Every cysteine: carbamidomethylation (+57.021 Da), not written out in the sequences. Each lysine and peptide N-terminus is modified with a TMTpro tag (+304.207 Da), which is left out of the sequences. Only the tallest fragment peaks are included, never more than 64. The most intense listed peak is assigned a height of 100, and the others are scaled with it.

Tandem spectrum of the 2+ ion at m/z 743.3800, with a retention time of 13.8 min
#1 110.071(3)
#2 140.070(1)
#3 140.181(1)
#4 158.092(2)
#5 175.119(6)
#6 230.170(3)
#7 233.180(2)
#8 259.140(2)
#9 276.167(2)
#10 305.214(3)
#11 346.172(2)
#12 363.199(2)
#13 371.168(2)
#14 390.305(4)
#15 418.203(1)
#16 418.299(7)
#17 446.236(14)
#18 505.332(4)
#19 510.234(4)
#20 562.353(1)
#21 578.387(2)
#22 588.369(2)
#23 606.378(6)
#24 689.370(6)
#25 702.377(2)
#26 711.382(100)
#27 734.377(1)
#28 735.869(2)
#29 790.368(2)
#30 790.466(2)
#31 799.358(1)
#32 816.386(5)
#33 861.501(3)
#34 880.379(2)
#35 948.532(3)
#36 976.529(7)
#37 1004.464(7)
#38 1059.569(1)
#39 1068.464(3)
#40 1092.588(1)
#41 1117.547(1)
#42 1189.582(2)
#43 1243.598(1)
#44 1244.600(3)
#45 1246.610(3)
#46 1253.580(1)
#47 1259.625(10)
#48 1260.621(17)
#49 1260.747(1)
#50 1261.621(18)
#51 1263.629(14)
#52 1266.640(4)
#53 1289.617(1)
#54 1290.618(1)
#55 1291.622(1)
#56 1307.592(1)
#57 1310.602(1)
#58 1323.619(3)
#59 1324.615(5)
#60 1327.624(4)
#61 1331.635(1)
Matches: {"LSTPSADM[Oxidation]STR": 0.99}
Chemical formula: C54[13C]7H105N15[15N]2O23S
Calculated mass: 1484.7465 Da
Mass error: -0.7 ppm
Bond coverage: 9 of 10
Measured neutral mass: 1484.745 Da
Residues whose order the peaks leave open: P4-S5
Ion assignments: 158.092 y_1-NH3 | 175.119 y_1 | 259.140 y_2-NH3 | 276.167 y_2 | 305.214 tag ion | 346.172 y_3-NH3 | 363.199 y_3 | 390.305 a_1 | 418.299 b_1 | 446.236 y_4-CH4SO | 505.332 b_2 | 510.234 y_4 | 578.387 a_3 | 588.369 b_3-H2O | 606.378 b_3 | 711.382 prec-CH4SO²⁺ | 734.377 prec-H2O²⁺ | 790.466 b_5 | 816.386 y_8-CH4SO | 861.501 b_6 | 880.379 y_8 | 948.532 a_7 | 976.529 b_7 | 1004.464 y_10-CH4SO | 1059.569 b_8-CH4SO | 1068.464 y_10

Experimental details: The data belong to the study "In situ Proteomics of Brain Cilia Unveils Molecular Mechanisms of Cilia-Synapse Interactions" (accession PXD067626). The sample is from Mus musculus. The sample: extract: streptavidin-enriched biotinylated proteins; fraction: fraction 5. The protease here was trypsin. Fragmented using HCD.